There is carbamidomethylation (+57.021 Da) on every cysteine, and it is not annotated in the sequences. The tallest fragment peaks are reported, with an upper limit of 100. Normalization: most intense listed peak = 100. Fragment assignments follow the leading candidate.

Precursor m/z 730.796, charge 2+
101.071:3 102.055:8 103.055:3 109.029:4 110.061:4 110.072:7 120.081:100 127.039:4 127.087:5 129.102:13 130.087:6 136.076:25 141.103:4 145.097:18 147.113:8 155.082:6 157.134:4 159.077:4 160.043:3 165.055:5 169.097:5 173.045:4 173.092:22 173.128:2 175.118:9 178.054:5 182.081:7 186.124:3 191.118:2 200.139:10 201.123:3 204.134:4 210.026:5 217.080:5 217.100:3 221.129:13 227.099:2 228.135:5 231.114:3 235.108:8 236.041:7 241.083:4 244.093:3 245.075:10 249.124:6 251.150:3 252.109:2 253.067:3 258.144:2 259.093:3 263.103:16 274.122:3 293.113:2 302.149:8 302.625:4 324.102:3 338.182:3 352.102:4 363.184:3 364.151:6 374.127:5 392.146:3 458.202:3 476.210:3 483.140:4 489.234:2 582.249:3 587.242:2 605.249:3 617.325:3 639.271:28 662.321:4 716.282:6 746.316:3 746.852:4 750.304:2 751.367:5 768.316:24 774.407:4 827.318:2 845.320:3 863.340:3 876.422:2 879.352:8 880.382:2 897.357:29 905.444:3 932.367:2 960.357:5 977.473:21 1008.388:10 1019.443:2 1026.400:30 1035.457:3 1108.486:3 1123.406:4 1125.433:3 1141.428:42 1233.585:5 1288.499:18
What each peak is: 102.055: imm. E | 120.081: imm. F | 136.076: imm. Y | 145.097: a2 | 155.082: b2-H2O | 173.092: b2 | 182.081: y1 | 217.080: internal DE-CO | 221.129: internal TF-CO | 231.114: internal TF-H2O | 235.108: internal FD-CO | 241.083: internal EE-H2O | 245.075: internal DE | 249.124: internal TF | 259.093: internal EE | 263.103: internal FD | 293.113: y2-H2O | 302.149: b3-H2O | 364.151: internal TFD | 392.146: internal FDE | 458.202: internal EGRD | 582.249: y4 | 639.271: y5 | 750.304: y6-H2O | 768.316: y6 | 897.357: y7 | 1008.388: y8-H2O | 1026.400: y8 | 1123.406: y9-H2O | 1141.428: y9 | 1288.499: y10
Assignment: ATFDEEEGRDEY
Estimated probability: 99%
Chemical formula: C61H85N15O27
Matched intensity: 61%
Bond coverage: 8 of 11
Cleavage: one end was not made by the enzyme
Residues whose order the peaks leave open: A1-T2, R9-E11

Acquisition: Proteolytic enzyme: trypsin. Instrument and fragmentation method: Q Exactive HF, HCD.